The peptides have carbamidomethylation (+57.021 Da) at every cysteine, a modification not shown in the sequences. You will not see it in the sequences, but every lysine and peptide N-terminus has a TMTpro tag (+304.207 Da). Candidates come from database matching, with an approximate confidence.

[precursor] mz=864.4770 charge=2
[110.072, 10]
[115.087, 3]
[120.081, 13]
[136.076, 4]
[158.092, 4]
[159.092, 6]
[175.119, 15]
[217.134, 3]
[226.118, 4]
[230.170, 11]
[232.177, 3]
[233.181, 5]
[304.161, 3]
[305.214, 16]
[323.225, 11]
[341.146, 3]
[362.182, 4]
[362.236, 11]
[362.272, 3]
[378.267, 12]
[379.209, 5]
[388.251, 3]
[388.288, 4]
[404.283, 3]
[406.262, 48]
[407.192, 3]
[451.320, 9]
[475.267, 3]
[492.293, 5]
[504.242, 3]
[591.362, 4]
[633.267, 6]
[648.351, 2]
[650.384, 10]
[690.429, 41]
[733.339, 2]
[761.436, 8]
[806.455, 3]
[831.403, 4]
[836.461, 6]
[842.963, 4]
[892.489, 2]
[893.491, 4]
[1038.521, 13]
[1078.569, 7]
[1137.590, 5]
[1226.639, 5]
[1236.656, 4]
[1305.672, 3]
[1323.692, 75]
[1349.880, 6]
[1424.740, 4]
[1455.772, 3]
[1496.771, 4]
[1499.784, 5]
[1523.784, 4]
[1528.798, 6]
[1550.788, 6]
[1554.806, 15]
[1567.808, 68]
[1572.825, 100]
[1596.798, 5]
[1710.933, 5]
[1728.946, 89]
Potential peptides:
1) TPFWSDVVLGFR | 99%
Mods: only the fixed ones
Formula: C77[13C]7H123N17[15N]2O20
Theoretical neutral mass: 1726.9367 Da
Mass error: +1.6 ppm
Share of listed intensity explained: 30%
Bond coverage: 8 of 11
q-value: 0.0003
Order taken from the database: P2-F3, S5-D6, G10-F11
Fragment annotation: 175.119 = y1 +R; 379.209 = y3 +GF; 492.293 = y4 +L; 591.362 = y5 +V; 690.429 = y6 +V; 892.489 = y8 +SD; 1078.569 = y9 +W; 406.262 = b1 +T; 650.384 = b3 +PF; 836.461 = b4 +W; 1038.521 = b6 +SD; 1137.590 = b7 +V; 1236.656 = b8 +V; 158.092 = y1-NH3; 362.182 = y3-NH3; 475.267 = y4-NH3; 1305.672 = y11-NH3; 378.267 = a1; 633.267 = internal PFWSD; 120.081 = Imm-F; 159.092 = Imm-W; 305.214 = tag ion

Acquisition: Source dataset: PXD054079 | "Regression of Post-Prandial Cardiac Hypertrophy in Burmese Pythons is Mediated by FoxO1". Organism(s): Python bivittatus. Experimental condition: material: heart ventricle tissue; mixed: pooled feeding timepoints (TMT multiplex). Proteolysis was carried out with trypsin. Note that the instrument was Q Exactive HF-X. Fragments with a clear isotope pattern were recalculated as singly charged ions.